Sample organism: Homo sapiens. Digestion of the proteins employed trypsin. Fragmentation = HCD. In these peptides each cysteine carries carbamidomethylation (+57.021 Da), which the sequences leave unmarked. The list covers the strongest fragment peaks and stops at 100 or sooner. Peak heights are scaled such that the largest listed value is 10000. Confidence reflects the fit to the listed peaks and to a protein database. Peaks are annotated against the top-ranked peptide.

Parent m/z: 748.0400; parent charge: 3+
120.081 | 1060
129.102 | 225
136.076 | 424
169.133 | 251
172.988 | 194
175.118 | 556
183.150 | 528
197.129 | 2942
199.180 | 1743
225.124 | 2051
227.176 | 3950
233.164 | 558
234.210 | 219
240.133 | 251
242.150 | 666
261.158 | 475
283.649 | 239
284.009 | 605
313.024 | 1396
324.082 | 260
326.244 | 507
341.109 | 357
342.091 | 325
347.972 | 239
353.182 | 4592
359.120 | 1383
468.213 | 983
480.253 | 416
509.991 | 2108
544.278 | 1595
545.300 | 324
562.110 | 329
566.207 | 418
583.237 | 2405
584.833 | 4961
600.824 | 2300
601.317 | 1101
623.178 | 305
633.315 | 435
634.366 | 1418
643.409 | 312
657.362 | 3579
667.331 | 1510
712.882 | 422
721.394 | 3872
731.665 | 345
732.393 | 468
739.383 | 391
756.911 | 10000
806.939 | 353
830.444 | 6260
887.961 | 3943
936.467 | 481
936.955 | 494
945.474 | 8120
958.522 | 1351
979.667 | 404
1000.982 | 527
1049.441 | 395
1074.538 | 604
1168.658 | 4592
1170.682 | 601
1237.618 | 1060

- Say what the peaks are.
  120.08 imm. F, 175.12 y(1), 197.13 a(2), 199.18 int(LL-28), 225.12 b(2), 227.18 int(LL), 242.15 int(LQ), 353.18 b(3), 359.12 int(QDD), 468.21 b(4), 480.25 y(7)^2, 544.28 y(8)^2, 545.30 y(4), 566.21 b(5)-17, 583.24 b(5), 600.82 y(9)^2, 657.36 y(10)^2, 712.88 y(11)-17^2, 721.39 y(11)^2, 756.91 y(12)^2, 830.44 y(6), 887.96 y(14)^2, 936.47 y(15)-18^2, 936.96 y(15)-17^2, 945.47 y(15)^2, 1000.98 y(16)-17^2

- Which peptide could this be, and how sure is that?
  (-17.03)-QLQDDFAQLLQEREQLER 0.99

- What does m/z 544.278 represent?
  The peak at m/z 544.278 is assigned to y(8)^2, which represents the last 8 residues (QEREQLER), charge 2+.

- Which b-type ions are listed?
  b2, b3, b4 and b5.

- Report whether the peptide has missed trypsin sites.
  Total missed: 1 (after R13).

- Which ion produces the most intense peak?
  m/z: 756.911 | Ion: y(12)^2 | Description: the last 12 residues (AQLLQEREQLER), charge 2+